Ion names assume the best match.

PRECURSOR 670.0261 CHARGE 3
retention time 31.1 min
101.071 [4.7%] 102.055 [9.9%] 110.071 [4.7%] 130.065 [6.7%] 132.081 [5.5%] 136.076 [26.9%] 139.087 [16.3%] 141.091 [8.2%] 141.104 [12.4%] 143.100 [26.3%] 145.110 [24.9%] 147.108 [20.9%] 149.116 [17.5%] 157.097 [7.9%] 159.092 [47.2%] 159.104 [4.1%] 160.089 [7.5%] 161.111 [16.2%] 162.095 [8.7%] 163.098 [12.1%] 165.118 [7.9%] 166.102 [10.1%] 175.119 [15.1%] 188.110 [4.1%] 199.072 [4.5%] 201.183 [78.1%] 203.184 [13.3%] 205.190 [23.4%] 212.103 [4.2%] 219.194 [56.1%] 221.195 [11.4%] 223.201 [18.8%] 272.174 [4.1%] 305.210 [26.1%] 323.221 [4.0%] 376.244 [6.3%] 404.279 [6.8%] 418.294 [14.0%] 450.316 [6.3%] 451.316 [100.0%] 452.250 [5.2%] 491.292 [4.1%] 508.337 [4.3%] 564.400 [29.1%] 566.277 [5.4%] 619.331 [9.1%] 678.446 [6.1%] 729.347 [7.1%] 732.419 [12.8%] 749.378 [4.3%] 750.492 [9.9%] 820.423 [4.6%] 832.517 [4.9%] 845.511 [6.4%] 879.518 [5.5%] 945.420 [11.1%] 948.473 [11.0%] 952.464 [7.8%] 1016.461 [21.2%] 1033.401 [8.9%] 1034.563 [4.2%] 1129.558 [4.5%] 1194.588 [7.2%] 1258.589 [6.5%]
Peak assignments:
ion	m/z
y1	451.316
imm. W	159.092
y2	564.400
imm. Y	136.076
tag ion	305.210
b6	1016.461
b5	945.420
y3	750.492
imm. E	102.055
b6-CH4SO	952.464
b8-CH4SO	1194.588
b3	729.347
b8	1258.589
y4	879.518
b1	452.250
b7	1129.558
Proposed peptides:
- (+304.21)-M(+15.99)NYSEAIEWLK(+304.21) - very high
Modified residues: an iTRAQ 8-plex tag on the N-terminus, oxidation on M1 and an iTRAQ 8-plex tag on K11 | Formula: C77[13C]14H142N20[15N]2O26S | Monoisotopic mass: 2007.0597 Da | Error: -1.6 ppm | Share of listed intensity explained: 36% | Bonds covered: 8 of 10 | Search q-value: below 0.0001 | Protein match: Asparagine--tRNA ligase, cytoplasmic (A0A3Q1FFD3) | Organism: Acanthochromis polyacanthus

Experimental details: Taxon: Acanthochromis polyacanthus. Experimental condition: material: whole brain; time: juvenile, 5 weeks old; extract: protein, tryptic peptides, SCX fractionated; mixed channels: control and elevated CO2 (short-term, long-term, inter-generational) for sensitive and tolerant parental phenotypes. Digested with trypsin. For these measurements the instrument was Q Exactive HF.